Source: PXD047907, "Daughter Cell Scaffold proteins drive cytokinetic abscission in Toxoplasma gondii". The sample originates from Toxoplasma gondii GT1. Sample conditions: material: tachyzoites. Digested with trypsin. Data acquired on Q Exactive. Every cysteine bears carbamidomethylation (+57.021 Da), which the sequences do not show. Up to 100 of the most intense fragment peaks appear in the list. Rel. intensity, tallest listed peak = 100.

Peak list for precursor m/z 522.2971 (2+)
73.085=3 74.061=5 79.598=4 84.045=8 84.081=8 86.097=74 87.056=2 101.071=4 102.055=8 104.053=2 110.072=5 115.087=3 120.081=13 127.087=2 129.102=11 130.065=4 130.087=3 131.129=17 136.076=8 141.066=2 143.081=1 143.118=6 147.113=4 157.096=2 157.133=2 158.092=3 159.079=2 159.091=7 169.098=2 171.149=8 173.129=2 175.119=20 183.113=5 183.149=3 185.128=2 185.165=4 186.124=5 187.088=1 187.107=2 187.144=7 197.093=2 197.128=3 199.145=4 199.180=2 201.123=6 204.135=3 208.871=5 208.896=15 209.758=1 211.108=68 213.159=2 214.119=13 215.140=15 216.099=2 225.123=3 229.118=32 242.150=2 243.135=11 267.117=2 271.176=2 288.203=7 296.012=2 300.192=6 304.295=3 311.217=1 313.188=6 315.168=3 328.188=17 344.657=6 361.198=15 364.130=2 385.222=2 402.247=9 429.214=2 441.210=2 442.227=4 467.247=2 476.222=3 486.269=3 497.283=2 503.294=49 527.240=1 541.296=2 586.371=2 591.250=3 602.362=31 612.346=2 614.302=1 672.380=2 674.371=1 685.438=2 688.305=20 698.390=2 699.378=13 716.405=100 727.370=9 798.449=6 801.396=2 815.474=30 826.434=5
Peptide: [Acetyl]-SVVNVTNIR (99%)
PTMs: acetylation on the N-terminus | Protein match: Anti-silencing protein, ASF1 family protein (TGGT1_209140, S7VXV9) | Residues: 2-10 | Species: Toxoplasma gondii | Stretches of unproven order: S1-V2
Annotated peaks:
- immonium T, 74.061
- immonium L/I, 86.097
- immonium N, 87.056
- a1, 102.055
- y1-NH3, 158.092
- int(VV-CO), 171.149
- y1, 175.119
- int(VN-CO), 186.124
- int(VV), 199.145
- a2, 201.123
- b2-H2O, 211.108
- int(VN), 214.119
- int(TN), 216.099
- b2, 229.118
- y2-NH3, 271.176
- y2, 288.203
- a3, 300.192
- int(VVN), 313.188
- int(NVT), 315.168
- b3, 328.188
- y3-NH3, 385.222
- y3, 402.247
- b4, 442.227
- y4-NH3, 486.269
- y4, 503.294
- b5, 541.296
- y5, 602.362
- y6-H2O, 698.390
- y6-NH3, 699.378
- y6, 716.405
- y7-NH3, 798.449
- y7, 815.474